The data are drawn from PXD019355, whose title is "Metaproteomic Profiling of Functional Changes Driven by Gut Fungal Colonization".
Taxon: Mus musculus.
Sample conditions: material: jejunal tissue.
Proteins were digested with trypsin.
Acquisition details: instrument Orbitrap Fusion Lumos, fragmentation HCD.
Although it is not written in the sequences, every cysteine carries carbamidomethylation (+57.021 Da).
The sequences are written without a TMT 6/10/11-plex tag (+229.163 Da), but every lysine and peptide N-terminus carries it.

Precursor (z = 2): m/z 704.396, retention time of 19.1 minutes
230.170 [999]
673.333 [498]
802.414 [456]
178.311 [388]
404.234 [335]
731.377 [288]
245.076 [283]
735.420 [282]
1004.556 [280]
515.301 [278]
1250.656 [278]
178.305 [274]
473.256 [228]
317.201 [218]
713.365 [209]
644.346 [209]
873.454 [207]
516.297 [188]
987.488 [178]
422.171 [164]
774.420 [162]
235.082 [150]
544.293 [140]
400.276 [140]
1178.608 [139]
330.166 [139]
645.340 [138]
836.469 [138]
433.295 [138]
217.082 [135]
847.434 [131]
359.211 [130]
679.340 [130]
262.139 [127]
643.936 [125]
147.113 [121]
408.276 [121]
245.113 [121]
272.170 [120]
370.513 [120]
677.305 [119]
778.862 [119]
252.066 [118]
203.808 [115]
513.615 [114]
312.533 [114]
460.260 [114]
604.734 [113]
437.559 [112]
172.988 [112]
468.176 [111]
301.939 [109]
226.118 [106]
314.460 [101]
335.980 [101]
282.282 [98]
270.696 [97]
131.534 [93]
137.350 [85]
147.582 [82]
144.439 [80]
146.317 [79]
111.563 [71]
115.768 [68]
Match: SSPATSSQGK
Confidence: moderate, 80%
Next best: none in contention
Neutral mass: 1406.777 Da
Annotation: 230.17: cleaved tag, 404.23: b2, 735.42: y5, 1004.56: y8, 317.20: b1, 836.47: y6, 433.30: y2, 847.43: b7, 359.21: y5-H2O²⁺